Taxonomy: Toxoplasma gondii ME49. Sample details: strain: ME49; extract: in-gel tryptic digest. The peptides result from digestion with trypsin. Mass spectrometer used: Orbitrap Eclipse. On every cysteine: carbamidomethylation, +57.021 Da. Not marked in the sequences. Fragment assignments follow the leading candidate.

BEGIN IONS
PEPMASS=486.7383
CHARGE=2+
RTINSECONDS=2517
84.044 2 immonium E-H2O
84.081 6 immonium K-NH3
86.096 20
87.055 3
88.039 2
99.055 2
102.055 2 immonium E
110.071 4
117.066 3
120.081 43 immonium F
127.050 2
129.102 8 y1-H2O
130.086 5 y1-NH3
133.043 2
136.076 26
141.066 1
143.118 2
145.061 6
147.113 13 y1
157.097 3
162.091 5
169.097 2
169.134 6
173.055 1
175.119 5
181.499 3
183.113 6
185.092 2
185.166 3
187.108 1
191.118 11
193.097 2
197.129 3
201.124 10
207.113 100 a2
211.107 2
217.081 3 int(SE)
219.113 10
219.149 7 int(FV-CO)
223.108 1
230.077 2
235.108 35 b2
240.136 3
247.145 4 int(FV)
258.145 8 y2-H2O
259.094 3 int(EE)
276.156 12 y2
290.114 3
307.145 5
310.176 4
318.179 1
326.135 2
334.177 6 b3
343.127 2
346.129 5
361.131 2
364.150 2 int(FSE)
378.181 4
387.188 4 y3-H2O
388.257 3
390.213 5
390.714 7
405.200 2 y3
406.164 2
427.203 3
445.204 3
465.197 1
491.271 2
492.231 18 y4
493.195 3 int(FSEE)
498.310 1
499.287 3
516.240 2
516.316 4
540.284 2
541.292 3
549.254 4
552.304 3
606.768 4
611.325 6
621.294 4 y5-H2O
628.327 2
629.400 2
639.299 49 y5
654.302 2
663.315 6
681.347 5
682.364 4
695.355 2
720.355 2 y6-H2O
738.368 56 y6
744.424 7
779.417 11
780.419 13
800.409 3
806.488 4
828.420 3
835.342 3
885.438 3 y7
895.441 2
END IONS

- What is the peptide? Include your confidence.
  SFVFSEEK
Est. probability: 99%
Could also be: nothing close
Another precursor seems to contribute: FAVSGTDPAALHDR/3 at m/z 486.24, with y1 175.119, b2 219.113, b3 318.179, y3 427.203, y5 611.325, y6 682.364, y7 779.417